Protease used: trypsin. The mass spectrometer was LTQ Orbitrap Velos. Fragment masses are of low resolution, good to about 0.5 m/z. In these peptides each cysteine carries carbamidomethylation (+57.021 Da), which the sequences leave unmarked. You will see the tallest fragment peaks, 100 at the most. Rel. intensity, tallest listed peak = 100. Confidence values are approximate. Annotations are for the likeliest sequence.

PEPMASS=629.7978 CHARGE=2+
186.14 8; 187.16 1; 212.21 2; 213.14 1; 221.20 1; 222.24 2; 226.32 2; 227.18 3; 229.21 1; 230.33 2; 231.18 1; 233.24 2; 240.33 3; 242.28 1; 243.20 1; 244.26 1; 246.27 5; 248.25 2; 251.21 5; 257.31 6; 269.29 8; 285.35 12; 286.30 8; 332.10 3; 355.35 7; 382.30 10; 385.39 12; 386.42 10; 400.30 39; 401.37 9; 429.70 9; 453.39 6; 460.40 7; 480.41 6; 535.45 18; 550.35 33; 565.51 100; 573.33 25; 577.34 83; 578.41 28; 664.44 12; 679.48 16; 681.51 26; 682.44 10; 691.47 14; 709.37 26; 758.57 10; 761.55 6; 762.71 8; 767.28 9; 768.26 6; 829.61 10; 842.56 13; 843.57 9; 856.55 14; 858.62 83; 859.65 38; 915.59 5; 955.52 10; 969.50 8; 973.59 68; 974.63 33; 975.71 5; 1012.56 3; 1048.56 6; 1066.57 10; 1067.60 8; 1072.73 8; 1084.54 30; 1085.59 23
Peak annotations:
* 550.35 = y4
* 679.48 = y5
* 842.56 = y6
* 973.59 = y7
* 565.51 = y8 2+
* 286.30 = b2
* 709.37 = b5
* 355.35 = b5 2+
* 856.55 = b6
* 969.50 = b7
* 1084.54 = b8
* 385.39 = y3-H2O
* 955.52 = y7-H2O
* 269.29 = b2-NH3
* 400.30 = b3-NH3
* 691.47 = b5-H2O
* 1066.57 = b8-H2O
* 401.37 = b3-NH3 13C
* 843.57 = y6 13C
* 974.63 = y7 13C
* 1085.59 = b8 13C
Shortlist: {"ERMYEFLDR": 0.99}
Mods: none; Precursor error: -0.1 ppm; Share of listed intensity explained: 48%